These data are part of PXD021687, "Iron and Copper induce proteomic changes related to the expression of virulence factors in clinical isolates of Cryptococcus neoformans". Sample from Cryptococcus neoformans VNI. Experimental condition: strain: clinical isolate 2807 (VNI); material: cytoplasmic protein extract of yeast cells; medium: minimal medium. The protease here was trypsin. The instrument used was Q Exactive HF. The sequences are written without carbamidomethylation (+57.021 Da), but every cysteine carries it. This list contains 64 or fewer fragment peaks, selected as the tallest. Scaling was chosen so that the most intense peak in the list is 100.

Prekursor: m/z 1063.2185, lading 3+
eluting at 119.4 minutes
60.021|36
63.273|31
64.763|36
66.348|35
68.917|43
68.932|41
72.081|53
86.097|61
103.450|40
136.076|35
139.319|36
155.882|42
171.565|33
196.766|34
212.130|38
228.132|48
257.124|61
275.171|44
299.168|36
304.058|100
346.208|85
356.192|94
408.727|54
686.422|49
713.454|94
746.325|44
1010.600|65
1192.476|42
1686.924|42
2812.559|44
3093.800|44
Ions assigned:
m/z 72.081: imm. V
m/z 86.097: imm. L/I
m/z 257.124: internal-GAQ
m/z 275.171: y(2)
m/z 346.208: y(3)
m/z 356.192: internal-VGAQ
m/z 686.422: y(7)
m/z 746.325: b(7)
m/z 1010.600: y(11)
Assignment: GGSM(ox)HIFTPSFFGGNGIVGAQVPVGAGVALAQK
Reliability: 60%